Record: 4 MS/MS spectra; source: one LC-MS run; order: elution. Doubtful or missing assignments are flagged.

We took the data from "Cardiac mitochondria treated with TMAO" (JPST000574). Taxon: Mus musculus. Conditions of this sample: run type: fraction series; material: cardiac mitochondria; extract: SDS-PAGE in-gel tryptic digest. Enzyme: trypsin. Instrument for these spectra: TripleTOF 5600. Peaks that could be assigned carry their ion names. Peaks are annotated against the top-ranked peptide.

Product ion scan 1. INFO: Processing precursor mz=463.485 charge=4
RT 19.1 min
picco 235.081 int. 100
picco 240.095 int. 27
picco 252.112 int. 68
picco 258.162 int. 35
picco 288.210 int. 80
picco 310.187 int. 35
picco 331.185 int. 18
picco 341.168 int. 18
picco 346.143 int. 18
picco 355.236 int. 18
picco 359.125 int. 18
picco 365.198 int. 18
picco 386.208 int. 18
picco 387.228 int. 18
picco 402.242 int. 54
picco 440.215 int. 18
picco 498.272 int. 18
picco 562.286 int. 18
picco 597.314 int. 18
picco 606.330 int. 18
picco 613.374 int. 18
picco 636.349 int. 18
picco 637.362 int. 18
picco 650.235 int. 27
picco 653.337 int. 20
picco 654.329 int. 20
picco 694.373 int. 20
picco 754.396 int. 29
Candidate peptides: no peptide assigned
Neutral mass: 1849.911 Da

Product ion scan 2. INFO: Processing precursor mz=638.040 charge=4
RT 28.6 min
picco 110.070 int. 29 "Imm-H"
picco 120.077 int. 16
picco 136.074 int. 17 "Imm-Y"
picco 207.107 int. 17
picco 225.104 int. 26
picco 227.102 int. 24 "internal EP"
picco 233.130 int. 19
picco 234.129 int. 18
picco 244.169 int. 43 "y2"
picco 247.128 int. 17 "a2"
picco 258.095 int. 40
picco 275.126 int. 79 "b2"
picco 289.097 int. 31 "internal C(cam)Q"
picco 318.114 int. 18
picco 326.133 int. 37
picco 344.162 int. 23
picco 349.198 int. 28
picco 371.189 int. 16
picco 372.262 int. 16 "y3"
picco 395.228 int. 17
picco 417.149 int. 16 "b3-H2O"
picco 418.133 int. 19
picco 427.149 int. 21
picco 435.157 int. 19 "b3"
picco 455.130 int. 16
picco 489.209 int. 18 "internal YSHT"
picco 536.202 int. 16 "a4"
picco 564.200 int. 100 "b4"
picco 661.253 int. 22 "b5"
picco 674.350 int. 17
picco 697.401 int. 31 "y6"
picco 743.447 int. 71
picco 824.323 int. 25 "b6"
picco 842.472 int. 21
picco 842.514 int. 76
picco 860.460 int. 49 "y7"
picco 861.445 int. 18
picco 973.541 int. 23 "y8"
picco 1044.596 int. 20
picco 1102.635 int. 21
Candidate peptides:
* HHC(cam)EPYTSFC(cam)QEIYSHTKPK 99%
Matched intensity: 50% | Neutral mass: 2548.131 Da | Residues whose order the peaks leave open: T7-E12, S15-T17, P19-K20

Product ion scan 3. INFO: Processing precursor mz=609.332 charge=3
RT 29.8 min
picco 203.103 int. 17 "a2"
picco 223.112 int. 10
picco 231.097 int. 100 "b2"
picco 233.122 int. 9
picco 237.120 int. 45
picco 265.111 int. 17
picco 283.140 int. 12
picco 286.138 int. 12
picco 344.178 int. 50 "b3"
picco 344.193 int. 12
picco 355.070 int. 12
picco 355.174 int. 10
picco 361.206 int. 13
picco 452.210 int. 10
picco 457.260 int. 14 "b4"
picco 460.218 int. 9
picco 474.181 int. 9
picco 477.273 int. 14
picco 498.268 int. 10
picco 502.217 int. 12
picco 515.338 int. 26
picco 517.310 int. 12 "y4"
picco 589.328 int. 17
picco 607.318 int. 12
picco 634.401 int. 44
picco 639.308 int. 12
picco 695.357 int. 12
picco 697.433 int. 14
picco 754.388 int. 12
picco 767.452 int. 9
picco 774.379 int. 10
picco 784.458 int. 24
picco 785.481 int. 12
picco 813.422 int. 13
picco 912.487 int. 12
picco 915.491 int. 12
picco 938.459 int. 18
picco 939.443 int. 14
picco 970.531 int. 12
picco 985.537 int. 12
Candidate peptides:
* TELLPGDRENLAIQTR 25%
Neutral mass: 1824.974 Da

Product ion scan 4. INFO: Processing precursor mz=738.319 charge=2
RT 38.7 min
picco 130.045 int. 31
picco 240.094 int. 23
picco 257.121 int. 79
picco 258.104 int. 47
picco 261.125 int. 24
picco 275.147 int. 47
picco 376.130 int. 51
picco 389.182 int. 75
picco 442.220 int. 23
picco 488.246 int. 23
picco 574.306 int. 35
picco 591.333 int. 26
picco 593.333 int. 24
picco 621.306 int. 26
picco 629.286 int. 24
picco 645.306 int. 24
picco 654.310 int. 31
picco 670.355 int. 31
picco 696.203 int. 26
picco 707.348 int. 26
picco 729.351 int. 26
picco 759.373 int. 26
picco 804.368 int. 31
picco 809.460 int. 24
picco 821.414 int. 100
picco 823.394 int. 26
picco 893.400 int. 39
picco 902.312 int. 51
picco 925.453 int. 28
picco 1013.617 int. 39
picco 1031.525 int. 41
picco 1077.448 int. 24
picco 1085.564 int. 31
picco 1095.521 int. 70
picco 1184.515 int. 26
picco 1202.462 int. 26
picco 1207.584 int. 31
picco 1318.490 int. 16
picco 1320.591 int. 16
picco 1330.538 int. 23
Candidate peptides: no peptide assigned
Neutral mass: 1474.623 Da